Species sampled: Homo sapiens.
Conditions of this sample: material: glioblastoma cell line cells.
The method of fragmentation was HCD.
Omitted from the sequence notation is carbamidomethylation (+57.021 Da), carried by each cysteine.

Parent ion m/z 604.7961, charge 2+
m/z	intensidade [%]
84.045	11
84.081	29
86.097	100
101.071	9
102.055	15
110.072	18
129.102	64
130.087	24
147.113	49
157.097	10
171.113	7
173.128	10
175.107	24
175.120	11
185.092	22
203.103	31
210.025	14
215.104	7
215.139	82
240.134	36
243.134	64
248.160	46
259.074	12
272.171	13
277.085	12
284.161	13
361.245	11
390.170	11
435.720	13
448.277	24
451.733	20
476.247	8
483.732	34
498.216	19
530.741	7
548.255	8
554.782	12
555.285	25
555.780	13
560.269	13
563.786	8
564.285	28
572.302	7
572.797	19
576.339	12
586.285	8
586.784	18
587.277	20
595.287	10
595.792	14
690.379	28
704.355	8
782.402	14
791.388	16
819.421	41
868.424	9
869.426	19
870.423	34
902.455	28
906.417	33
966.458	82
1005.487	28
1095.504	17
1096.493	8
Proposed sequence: LEM[+15.9949]ENQSLTK
Match confidence: confident
Also possible: none in contention
Modified residues: oxidation on M3 | Calculated monoisotopic mass: 1207.5755 Da | Protein match: Girdin (CCDC88A, Q3V6T2) | Protein's organism: Homo sapiens
Interpreted peaks: 147.113 is y1; 248.160 is y2; 361.245 is y3; 448.277 is y4; 576.339 is y5; 690.379 is y6; 819.421 is y7; 966.458 is y8; 483.732 is y8²⁺; 1095.504 is y9; 548.255 is y9²⁺; 243.134 is b2; 390.170 is b3; 129.102 is y1-H2O; 130.087 is y1-NH3; 902.455 is y8-CH4SO; 451.733 is y8-CH4SO²⁺; 215.139 is a2; 572.797 is parent-CH4SO²⁺; 595.792 is parent-H2O²⁺; 259.074 is EM[+15.9949]-H2O internal; 277.085 is EM[+15.9949] internal; 84.045 is imm(E-H2O); 84.081 is imm(K-NH3); 86.097 is imm(L/I); 101.071 is imm(Q); 102.055 is imm(E)
Probably co-isolated: TTVDSVEGNASK, 2+, precursor 604.29. Ions: 203.103 is b2; 476.247 is y5; 704.355 is y7; 791.388 is y8; 906.417 is y9; 1005.487 is y10